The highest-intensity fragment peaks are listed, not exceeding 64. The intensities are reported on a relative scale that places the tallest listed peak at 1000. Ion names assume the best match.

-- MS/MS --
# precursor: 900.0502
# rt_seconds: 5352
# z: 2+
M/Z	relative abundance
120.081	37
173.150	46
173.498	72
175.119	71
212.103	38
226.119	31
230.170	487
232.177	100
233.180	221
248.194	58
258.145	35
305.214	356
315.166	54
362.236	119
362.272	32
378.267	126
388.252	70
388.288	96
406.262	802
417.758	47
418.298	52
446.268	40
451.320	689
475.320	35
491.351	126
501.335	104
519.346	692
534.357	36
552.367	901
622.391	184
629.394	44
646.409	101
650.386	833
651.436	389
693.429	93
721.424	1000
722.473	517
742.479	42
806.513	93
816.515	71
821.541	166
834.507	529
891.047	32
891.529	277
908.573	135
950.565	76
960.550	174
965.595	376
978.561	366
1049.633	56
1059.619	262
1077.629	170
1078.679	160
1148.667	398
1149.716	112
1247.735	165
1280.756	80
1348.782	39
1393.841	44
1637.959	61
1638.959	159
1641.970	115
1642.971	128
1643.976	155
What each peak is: 451.320 (y1 +K[TMTpro]), 552.367 (y2 +T), 651.436 (y3 +V), 722.473 (y4 +A), 821.541 (y5 +V), 908.573 (y6 +S), 965.595 (y7 +G), 1078.679 (y8 +L), 1149.716 (y9 +A), 1280.756 (y10 +M), 1393.841 (y11 +L), 406.262 (b1 +[TMTpro]-T), 519.346 (b2 +L), 650.386 (b3 +M), 721.424 (b4 +A), 834.507 (b5 +L), 891.529 (b6 +G), 978.561 (b7 +S), 1077.629 (b8 +V), 1148.667 (b9 +A), 1247.735 (b10 +V), 1348.782 (b11 +T), 534.357 (y2-H2O), 501.335 (b2-H2O), 960.550 (b7-H2O), 1059.619 (b8-H2O), 378.267 (a1), 491.351 (a2), 622.391 (a3), 693.429 (a4), 806.513 (a5), 950.565 (a7), 1049.633 (a8), 891.047 (precursor-H2O^2), 258.145 (internal-LGS), 315.166 (internal-GSVA), 305.214 (tag ion)
Possible identities: {"[TMTpro]-TLMALGSVAVTK[TMTpro]": "99%"}
Elemental formula: C68[13C]14H145N15[15N]4O22S
Calculated mass: 1798.0883 Da
Bonds covered: 11 of 11
From protein: Transgelin-3 (Tagln3, P37805)
Protein's organism: Rattus norvegicus

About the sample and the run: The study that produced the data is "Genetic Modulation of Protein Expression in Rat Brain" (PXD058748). Source species: Rattus norvegicus. Sample conditions: material: whole brain. Proteins were subjected to digestion with trypsin. Acquired on Orbitrap Fusion with HCD.